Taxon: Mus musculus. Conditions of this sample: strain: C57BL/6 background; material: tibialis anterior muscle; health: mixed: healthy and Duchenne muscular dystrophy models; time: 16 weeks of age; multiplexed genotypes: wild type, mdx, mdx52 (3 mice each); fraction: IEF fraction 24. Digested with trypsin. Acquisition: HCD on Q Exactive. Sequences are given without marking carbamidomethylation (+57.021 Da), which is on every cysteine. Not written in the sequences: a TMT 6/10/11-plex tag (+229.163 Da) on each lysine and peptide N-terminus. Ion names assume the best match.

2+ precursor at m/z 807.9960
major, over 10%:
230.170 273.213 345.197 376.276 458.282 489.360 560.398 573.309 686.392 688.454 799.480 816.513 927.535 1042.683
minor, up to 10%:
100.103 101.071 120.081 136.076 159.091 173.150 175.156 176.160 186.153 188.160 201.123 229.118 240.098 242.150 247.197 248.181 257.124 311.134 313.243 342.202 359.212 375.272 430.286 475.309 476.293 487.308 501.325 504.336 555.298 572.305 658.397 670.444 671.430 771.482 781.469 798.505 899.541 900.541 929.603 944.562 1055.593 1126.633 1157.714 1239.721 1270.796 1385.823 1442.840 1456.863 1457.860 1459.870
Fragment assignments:
y1 +K	376.276
y2 +L	489.360
y3 +A	560.398
y4 +Q	688.454
y5 +Q	816.513
y6 +L	929.603
y7 +L	1042.683
y8 +D	1157.714
y9 +L	1270.796
b1 +D	345.197
b2 +L	458.282
b3 +D	573.309
b4 +L	686.392
b5 +L	799.480
b6 +Q	927.535
b7 +Q	1055.593
b8 +A	1126.633
b9 +L	1239.721
y4-H2O	670.444
y4-NH3	671.430
b3-H2O	555.298
b5-H2O	781.469
a2	430.286
a4	658.397
a5	771.482
a6	899.541
int. LD-CO	201.123
int. LD	229.118
int. LQ	242.150
int. QQ	257.124
int. LDL	342.202
immonium Q	101.071
tag ion	230.170
Proposed peptide: DLDLLQQALK, 99%
Chemical formula: C67[13C]8H129N15[15N]2O21; Error: +1.0 ppm; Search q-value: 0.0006; Source protein: Cell surface hyaluronidase (Cemip2, Q5FWI3); Position in protein: 1372-1381; Protein's organism: Mus musculus; Order taken from the database: none